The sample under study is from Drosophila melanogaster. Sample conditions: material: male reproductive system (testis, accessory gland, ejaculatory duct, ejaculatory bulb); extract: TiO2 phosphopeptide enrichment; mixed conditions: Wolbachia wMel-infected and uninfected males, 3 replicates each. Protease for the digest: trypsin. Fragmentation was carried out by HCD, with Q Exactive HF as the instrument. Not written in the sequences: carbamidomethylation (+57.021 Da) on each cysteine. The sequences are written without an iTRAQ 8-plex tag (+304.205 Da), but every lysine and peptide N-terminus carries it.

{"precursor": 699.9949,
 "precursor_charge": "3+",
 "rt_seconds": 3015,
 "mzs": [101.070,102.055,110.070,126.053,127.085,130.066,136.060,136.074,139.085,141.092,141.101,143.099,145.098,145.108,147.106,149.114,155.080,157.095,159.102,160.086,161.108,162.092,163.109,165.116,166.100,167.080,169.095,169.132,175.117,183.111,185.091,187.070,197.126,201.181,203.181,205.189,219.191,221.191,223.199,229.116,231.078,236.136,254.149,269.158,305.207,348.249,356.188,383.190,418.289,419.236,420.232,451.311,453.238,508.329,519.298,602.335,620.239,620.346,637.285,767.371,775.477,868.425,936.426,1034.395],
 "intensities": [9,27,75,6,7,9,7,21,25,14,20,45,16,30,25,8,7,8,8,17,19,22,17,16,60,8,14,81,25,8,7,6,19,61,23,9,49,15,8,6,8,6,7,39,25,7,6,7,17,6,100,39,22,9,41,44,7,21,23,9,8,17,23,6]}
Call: DVTM(+15.99)TPVGEIDS(+79.97)PSHI - almost certain, 99%
Mods: oxidation on M4 and phosphorylation on S12
Molecular formula: C79[13C]7H141N21[15N]O34PS
Mass error: -0.7 ppm
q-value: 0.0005
Taxon: Drosophila melanogaster
Precursor neutral mass: 2096.963 Da
Residues the ladder does not order: P6-V7, G8-D11, H15-I16
Ion assignments:
* 420.23 = b1
* 110.07 = H immonium
* 602.34 = b3-H2O
* 519.30 = b2
* 269.16 = y2
* 102.06 = E immonium
* 305.21 = cleaved tag
* 637.29 = y6-H3PO4
* 936.43 = y9-H3PO4
* 453.24 = y4
* 620.35 = b3
* 868.43 = b5
* 767.37 = b4
* 620.24 = y5
* 356.19 = y3
* 1034.40 = y9